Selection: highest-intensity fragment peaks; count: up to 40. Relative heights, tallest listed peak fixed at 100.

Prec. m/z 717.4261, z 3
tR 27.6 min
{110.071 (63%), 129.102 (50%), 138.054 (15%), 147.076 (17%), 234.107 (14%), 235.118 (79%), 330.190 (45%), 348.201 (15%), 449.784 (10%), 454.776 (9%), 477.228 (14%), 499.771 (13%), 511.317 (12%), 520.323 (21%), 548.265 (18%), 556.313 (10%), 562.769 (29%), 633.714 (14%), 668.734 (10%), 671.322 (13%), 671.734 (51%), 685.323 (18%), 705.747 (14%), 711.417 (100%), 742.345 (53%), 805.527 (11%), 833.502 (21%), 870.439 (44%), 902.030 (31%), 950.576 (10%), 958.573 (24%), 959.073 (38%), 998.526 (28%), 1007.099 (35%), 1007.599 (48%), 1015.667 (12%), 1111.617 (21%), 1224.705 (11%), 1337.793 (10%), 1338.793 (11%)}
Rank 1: HPLHSKIIIIKKGHAKDSQ (firm, 99%)
Molecular formula: C97H164N30O25
Bonds covered: 15 of 18
Protein match: Insulin-like growth factor-binding protein 3 (IGFBP3, P17936)
Protein positions: 166-184
Taxon: Homo sapiens
Measured neutral mass: 2149.256 Da
Order taken from the database: S5-I7, K16-D17
Peak annotations:
{110.071 (63%) imm(H), 129.102 (50%) n/a, 138.054 (15%) n/a, 147.076 (17%) y1, 234.107 (14%) y2, 235.118 (79%) b2, 330.190 (45%) b3-H2O, 348.201 (15%) b3, 449.784 (10%) n/a, 454.776 (9%) b8-H2O^2, 477.228 (14%) y4, 499.771 (13%) y9^2, 511.317 (12%) b9-H2O^2, 520.323 (21%) b9^2, 548.265 (18%) y5, 556.313 (10%) y10^2, 562.769 (29%) n/a, 633.714 (14%) n/a, 668.734 (10%) n/a, 671.322 (13%) n/a, 671.734 (51%) y18^3, 685.323 (18%) y6, 705.747 (14%) n/a, 711.417 (100%) parent-H2O^3, 742.345 (53%) y7, 805.527 (11%) n/a, 833.502 (21%) y15^2, 870.439 (44%) y8, 902.030 (31%) y16^2, 950.576 (10%) n/a, 958.573 (24%) y17^2, 959.073 (38%) b17^2, 998.526 (28%) y9, 1007.099 (35%) y18^2, 1007.599 (48%) y18^2 isotope, 1015.667 (12%) n/a, 1111.617 (21%) y10, 1224.705 (11%) y11, 1337.793 (10%) y12, 1338.793 (11%) y12 isotope}

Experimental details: Organism(s): Homo sapiens. HLA ligandomics of clear cell renal cell carcinoma tumors, paired non-tumor kidney tissue and benign tissues was used to find tumor-exclusive HLA-presented peptides. These were intersected with ccRCC-enriched pathway genes from transcriptomics to propose immunotherapy targets. Experimental condition: material: tumor tissue; clinical group: clear cell renal cell carcinoma; extract: HLA class II peptides (Tü39 and L243 immunoprecipitation). The peptides went into the measurement without being digested by a protease. Acquisition details: instrument LTQ Orbitrap, fragmentation HCD.